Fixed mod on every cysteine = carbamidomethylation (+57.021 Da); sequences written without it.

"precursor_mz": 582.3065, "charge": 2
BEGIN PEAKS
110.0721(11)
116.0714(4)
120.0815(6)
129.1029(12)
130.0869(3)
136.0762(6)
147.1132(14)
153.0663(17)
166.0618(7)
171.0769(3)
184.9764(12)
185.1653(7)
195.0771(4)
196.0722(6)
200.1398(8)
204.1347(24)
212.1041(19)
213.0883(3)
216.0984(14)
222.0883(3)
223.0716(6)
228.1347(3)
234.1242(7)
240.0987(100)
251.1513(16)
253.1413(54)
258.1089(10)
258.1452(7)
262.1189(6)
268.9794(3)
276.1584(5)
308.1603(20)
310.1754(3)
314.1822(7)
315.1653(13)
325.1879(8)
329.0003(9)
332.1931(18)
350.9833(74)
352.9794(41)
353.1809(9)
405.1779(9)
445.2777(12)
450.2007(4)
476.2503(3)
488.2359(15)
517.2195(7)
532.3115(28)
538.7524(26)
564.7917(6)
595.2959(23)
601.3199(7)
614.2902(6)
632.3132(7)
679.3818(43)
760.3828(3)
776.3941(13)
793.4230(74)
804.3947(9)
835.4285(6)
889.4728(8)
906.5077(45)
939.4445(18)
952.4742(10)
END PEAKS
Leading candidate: (ac)-TNINFSLQGK (0.99)
Formula: C51H82N14O17 | Monoisotopic mass: 1162.5982 Da | Explained intensity: 49% | Backbone bonds with an ion: 8 of 9 | Order not fixed by the main ion series: T1-N2
Ions assigned:
a1	116.0714
imm. F	120.0815
y1-H2O	129.1029
y1-NH3	130.0869
y1	147.1132
internal-NI-CO	200.1398
y2	204.1347
internal-NI	228.1347
internal-NF-CO	234.1242
b2-H2O	240.0987
b2	258.1089
y5-NH3²⁺	258.1452
internal-NF	262.1189
y3-H2O	314.1822
y3-NH3	315.1653
y3	332.1931
b3-H2O	353.1809
y4	445.2777
internal-FSLQ	476.2503
y5	532.3115
b5-H2O	614.2902
y6	679.3818
y7-NH3	776.3941
y7	793.4230
y8-NH3	889.4728
y8	906.5077

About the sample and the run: In terms of species, the sample is from Homo sapiens. Digestion was done with trypsin. MS2 fragmentation method: HCD.